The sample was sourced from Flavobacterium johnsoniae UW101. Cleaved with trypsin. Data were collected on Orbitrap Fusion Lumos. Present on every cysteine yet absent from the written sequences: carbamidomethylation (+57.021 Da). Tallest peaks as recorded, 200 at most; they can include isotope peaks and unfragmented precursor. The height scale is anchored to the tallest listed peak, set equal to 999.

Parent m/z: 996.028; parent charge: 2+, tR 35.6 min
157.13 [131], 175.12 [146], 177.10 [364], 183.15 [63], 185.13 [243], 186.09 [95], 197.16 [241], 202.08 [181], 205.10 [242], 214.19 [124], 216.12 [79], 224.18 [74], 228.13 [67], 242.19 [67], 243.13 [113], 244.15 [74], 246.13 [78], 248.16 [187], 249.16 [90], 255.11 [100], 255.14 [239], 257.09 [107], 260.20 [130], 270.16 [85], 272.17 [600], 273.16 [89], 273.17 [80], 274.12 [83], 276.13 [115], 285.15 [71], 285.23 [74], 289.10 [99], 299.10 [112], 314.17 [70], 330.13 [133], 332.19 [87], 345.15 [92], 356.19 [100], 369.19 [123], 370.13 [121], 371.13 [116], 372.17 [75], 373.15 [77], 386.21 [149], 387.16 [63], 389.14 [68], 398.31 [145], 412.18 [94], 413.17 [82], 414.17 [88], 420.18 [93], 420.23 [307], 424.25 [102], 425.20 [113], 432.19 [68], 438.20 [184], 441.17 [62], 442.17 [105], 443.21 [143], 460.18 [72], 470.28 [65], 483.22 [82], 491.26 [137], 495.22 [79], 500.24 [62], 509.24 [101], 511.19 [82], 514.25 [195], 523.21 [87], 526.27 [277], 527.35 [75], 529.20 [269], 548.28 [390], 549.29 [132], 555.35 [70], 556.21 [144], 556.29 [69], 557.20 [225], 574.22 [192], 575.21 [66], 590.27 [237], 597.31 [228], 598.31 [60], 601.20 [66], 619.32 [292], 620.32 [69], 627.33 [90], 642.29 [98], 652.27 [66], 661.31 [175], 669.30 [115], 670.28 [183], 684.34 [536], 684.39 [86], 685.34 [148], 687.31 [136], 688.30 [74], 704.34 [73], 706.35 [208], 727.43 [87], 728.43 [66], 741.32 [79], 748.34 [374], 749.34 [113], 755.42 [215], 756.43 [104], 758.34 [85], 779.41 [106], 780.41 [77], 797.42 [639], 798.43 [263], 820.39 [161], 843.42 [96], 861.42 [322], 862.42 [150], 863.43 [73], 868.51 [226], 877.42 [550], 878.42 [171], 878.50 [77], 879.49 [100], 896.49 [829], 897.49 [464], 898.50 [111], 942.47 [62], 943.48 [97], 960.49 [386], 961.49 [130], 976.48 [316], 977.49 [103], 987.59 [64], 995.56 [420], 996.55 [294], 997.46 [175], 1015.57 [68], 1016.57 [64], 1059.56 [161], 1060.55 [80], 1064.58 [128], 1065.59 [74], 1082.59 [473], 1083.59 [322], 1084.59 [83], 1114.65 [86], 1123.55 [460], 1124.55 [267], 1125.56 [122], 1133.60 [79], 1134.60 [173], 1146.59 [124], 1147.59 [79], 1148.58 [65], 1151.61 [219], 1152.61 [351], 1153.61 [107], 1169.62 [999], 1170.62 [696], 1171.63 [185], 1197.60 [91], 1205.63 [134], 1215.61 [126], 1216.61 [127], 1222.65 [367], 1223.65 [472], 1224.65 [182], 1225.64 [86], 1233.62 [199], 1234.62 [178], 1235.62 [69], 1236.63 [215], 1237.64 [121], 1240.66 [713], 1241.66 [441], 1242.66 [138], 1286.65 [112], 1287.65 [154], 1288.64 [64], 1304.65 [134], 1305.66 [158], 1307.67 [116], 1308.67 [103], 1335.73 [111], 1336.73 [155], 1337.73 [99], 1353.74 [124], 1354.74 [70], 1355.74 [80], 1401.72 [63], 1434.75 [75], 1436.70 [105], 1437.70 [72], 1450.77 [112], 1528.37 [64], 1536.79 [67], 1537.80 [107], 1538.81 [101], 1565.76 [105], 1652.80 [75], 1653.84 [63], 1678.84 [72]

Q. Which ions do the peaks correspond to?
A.
y2+ +IK	260.20
y3+ +C	420.23
y4+ +A	491.26
y5+ +G	548.28
y6+ +A	619.32
y7+ +S	706.35
y8+ +N	820.39
y9+ +G	877.42
y10+ +V	976.48
y11+ +F	1123.55
y12+ +I	1236.63
y13+ +A	1307.67
y14+ +E	1436.70
y15+ +E	1565.76
y16+ +L	1678.84
b2+ +KI	242.19
b5+ +ALE	555.35
b6+ +E	684.39
b7+ +A	755.42
b8+ +I	868.51
b9+ +F	1015.57
b10+ +V	1114.65
b2-H2O+	224.18
a2+	214.19
a3+	285.23
a5+	527.35
a7+	727.43
a9+	987.59
y5+ isotope	549.29
y6+ isotope	620.32
a7+ isotope	728.43
b7+ isotope	756.43
y9+ isotope	878.42
y10+ isotope	977.49
b9+ isotope	1016.57
y11+ isotope	1124.55
y11+ 2nd isotope	1125.56
y12+ isotope	1237.64
y13+ isotope	1308.67
y14+ isotope	1437.70

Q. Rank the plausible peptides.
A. KIALEEAIFVGNSAGACIK
Certainty: 99%